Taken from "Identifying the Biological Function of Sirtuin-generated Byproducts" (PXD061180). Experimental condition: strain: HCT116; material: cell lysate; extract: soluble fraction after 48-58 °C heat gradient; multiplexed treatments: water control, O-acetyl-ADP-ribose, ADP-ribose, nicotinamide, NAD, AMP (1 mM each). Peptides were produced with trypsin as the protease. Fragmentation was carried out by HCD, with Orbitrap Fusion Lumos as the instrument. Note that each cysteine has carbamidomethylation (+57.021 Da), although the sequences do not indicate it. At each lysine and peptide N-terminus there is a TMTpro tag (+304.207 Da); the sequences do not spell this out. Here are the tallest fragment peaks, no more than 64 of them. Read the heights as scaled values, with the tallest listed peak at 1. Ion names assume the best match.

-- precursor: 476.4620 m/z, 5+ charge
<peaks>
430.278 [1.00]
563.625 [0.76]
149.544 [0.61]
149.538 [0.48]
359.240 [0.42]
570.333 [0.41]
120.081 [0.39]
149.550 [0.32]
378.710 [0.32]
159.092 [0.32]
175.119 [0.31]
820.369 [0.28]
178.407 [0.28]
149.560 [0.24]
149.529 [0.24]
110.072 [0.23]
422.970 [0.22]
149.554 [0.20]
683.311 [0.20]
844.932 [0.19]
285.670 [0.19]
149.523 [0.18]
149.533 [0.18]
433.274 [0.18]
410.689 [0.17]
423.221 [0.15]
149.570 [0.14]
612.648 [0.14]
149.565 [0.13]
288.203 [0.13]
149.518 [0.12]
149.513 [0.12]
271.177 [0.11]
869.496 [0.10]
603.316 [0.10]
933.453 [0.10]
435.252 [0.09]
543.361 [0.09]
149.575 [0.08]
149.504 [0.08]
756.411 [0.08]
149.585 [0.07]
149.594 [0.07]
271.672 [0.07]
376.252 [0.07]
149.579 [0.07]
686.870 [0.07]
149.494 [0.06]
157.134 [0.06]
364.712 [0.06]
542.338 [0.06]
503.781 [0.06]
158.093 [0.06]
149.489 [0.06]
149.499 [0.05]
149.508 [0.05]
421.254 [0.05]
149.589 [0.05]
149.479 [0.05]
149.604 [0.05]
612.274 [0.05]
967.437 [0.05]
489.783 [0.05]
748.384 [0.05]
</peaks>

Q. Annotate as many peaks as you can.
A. 175.119 y1 | 288.203 y2 | 359.240 y3 | 430.278 y4 | 543.361 y5 | 686.870 y12^2 | 376.252 b1 | 433.274 b2 | 570.333 b3 | 285.670 b3^2 | 756.411 b4 | 378.710 b4^2 | 869.496 b5 | 435.252 b5^2 | 503.781 b6^2 | 844.932 b12^2 | 563.625 b12^3 | 612.648 b13^3 | 158.093 y1-NH3 | 271.177 y2-NH3 | 542.338 a3 | 110.072 Imm-H | 120.081 Imm-F | 159.092 Imm-W

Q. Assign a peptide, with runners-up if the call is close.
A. AGHWIHADRPQDFIAAIR 99%